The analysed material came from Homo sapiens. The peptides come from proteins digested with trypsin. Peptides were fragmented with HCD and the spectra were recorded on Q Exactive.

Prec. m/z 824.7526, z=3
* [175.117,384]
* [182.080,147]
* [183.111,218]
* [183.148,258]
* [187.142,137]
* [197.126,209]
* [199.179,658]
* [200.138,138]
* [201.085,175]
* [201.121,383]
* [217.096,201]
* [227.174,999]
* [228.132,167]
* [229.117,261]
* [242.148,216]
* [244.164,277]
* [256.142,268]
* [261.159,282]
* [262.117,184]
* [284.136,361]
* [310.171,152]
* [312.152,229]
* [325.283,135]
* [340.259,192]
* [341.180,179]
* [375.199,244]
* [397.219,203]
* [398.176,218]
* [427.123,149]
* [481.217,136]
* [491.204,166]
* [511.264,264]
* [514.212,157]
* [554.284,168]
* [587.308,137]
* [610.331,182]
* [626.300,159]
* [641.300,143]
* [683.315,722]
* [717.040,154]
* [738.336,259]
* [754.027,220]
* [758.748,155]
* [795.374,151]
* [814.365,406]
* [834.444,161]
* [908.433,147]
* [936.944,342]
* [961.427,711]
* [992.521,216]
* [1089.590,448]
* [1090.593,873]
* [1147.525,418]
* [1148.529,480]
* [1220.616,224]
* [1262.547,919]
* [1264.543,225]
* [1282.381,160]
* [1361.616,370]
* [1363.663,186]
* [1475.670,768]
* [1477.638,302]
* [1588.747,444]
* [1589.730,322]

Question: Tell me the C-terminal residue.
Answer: That is arginine (R).

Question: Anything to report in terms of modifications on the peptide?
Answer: The answer is no.

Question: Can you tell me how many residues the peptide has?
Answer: Number of residues: 21.

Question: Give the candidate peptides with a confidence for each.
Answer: ILLFNPWLNVDSVFMGNHAER
Confidence: 0.99
Next best: -

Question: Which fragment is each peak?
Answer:
b2	227.174
y11	1262.547
y13	1475.670
y6	683.315
y8	961.427
a2	199.179
y10 13C	1148.529
y14	1588.747
y10	1147.525
y7	814.365
y1	175.117
y12	1361.616
int PW	284.136
int LF	261.159
int PW-CO	256.142
int NPWL	511.264
y13 2+	738.336
y3	375.199
int PWL	397.219
b3	340.259
int FN	262.117
int PWLNV	610.331
int AE	201.085
int LN	228.132
y5	626.300
int LN-CO	200.138
y8 2+	481.217

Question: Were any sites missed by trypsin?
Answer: It has none.

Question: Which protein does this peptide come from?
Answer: Protein-glutamine gamma-glutamyltransferase E (TGM3, Q08188), residues 132 to 152.

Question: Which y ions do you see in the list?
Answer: y1, y3, y5, y6, y7, y8, y10, y11, y12, y13 and y14.